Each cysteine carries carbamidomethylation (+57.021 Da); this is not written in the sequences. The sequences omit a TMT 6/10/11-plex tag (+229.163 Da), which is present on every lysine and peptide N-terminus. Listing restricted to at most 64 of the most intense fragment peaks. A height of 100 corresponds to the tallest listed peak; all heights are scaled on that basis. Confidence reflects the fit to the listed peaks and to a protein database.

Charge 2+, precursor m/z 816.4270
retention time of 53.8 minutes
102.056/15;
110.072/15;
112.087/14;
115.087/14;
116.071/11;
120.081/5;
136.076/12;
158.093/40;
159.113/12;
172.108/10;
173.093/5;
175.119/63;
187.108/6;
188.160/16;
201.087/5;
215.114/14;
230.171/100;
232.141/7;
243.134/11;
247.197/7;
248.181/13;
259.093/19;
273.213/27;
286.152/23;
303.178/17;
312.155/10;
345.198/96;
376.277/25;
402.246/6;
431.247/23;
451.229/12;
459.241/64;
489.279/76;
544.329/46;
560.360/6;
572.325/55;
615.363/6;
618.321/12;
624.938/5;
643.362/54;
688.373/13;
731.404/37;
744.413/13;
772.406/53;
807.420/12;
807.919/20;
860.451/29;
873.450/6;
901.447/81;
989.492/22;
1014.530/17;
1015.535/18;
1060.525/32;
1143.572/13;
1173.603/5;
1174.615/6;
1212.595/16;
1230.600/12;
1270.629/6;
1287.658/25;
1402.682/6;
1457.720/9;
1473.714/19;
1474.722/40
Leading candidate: DNLAEELESVAGR
Estimated probability: 0.99
Modified residues: only the fixed ones; Calculated monoisotopic mass: 1630.8365 Da; Share of listed intensity explained: 82%; Backbone bonds with an ion: 12 of 12; From protein: Nestin (Nes, Q6P5H2); Position in protein: 82-94; Precursor neutral mass: 1630.839 Da
What each peak is:
  102.056 imm E
  112.087 imm R-NH3
  158.093 y1-NH3
  159.113 int SV-CO
  173.093 int AE-CO
  175.119 y1
  187.108 int SV
  201.087 int AE
  215.114 y2-NH3
  230.171 intact tag
  232.141 y2
  243.134 int EL
  259.093 int EE
  286.152 y3-NH3
  303.178 y3
  345.198 b1
  402.246 y4
  431.247 a2
  459.241 b2
  489.279 y5
  544.329 a3
  572.325 b3
  615.363 a4
  618.321 y6
  643.362 b4
  731.404 y7
  744.413 a5
  772.406 b5
  807.420 prec-H2O++
  807.919 prec-NH3++
  860.451 y8
  873.450 a6
  901.447 b6
  989.492 y9
  1014.530 b7
  1015.535 b7 13C
  1060.525 y10
  1143.572 b8
  1173.603 y11
  1174.615 y11 13C
  1212.595 b9-H2O
  1230.600 b9
  1270.629 y12-NH3
  1287.658 y12
  1457.720 b12

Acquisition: Material from Mus musculus was analysed. Sample conditions: strain: C57BL/6 background; material: tibialis anterior muscle; health: mixed: healthy and Duchenne muscular dystrophy models; time: 80 weeks of age; multiplexed genotypes: wild type, mdx, mdx52 (3 mice each); fraction: IEF fraction 01. The digest was prepared with trypsin. Acquisition details: instrument Q Exactive, fragmentation HCD.